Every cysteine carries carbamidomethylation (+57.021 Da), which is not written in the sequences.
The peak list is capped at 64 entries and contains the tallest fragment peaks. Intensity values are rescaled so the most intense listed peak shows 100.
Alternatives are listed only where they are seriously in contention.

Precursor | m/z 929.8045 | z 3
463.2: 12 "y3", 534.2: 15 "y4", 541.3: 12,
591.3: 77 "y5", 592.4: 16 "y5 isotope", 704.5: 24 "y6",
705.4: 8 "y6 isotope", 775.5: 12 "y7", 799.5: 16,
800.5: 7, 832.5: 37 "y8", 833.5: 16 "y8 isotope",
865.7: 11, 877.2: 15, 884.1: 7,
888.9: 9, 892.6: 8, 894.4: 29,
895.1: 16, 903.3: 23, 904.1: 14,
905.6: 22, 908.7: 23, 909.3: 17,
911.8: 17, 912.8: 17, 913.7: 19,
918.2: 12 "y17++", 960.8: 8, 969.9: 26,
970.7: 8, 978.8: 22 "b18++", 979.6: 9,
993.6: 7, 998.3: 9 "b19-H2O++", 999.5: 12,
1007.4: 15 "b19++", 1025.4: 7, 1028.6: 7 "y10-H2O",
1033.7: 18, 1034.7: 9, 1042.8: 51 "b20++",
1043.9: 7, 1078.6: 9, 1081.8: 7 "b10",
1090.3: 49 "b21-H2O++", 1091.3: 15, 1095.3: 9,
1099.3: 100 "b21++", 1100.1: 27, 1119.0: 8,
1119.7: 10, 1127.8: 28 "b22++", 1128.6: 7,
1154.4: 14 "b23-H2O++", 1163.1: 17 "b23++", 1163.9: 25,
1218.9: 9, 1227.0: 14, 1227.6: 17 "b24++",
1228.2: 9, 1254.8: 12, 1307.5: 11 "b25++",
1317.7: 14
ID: IVGCTHITAQTAVLM[+15.9949]ETLGALGAQCR (fairly high)
Modifications: oxidation on M15 | Elemental formula: C116H199N35O38S3 | Bond coverage: 10 of 25 | Protein: Putative adenosylhomocysteinase 3 (Ahcyl2, Q68FL4)

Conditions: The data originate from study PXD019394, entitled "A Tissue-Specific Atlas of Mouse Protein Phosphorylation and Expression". The sample is from Mus musculus. Experimental condition: run type: fraction series; material: brain; extract: whole proteome, in-gel tryptic digest; fraction: 6. The protease used was trypsin. The instrument was LTQ Orbitrap, and the fragmentation method was CID. The fragment scans are low resolution (about ±0.5 m/z).